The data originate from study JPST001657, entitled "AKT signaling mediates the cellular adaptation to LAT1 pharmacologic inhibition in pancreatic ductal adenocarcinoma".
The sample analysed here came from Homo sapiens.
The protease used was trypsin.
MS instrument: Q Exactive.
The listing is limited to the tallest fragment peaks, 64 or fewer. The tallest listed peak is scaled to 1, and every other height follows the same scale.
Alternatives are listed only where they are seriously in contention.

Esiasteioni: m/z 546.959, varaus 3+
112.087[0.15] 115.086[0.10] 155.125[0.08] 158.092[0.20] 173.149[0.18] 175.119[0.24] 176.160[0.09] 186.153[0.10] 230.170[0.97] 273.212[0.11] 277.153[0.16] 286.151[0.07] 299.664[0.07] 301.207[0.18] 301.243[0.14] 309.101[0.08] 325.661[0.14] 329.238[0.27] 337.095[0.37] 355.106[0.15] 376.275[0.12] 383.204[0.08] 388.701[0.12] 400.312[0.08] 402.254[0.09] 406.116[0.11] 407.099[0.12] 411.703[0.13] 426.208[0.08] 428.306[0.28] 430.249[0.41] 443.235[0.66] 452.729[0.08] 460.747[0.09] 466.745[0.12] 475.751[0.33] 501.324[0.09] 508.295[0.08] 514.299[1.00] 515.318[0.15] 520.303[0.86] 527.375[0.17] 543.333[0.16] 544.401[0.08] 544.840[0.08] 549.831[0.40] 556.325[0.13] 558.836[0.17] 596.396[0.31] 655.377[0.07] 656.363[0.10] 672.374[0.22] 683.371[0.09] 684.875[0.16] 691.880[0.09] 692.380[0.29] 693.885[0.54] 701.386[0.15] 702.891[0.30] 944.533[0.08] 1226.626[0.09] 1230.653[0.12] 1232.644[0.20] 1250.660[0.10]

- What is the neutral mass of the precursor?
  In daltons, 1637.855, from (m/z − 1.00728) × 3.

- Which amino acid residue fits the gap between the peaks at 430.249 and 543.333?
  gap=113.084; residue=leucine or isoleucine (L/I); residue mass=113.084

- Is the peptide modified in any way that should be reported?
  Yes, the peptide bears a TMT 6/10/11-plex tag on the N-terminus, a TMT 6/10/11-plex tag on K5 and phosphorylation on S6.

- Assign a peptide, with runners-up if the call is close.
  (tmt)-AEIEK(tmt)S(ph)PGGGR - 99%

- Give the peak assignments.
  112.087 is imm(R-NH3) | 158.092 is y_1-NH3+ | 175.119 is y_1+ | 230.170 is intact tag | 273.212 is a_1+ | 301.207 is b_1+ | 402.254 is a_2+ | 426.208 is y_5-NH3+ | 430.249 is b_2+ | 443.235 is y_5+ | 514.299 is prec-H3PO4+++ | 515.318 is b_5++ | 543.333 is b_3+ | 549.831 is b_6-H3PO4++ | 556.325 is y_9-H3PO4++ | 655.377 is b_9-H3PO4++ | 672.374 is b_4+

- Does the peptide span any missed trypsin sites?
  Cleavage was missed after K5, for a total of 1.

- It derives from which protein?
  Telomerase-binding protein EST1A (SMG6, Q86US8), residues 198 to 208.

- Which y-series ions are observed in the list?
  y1 and y5.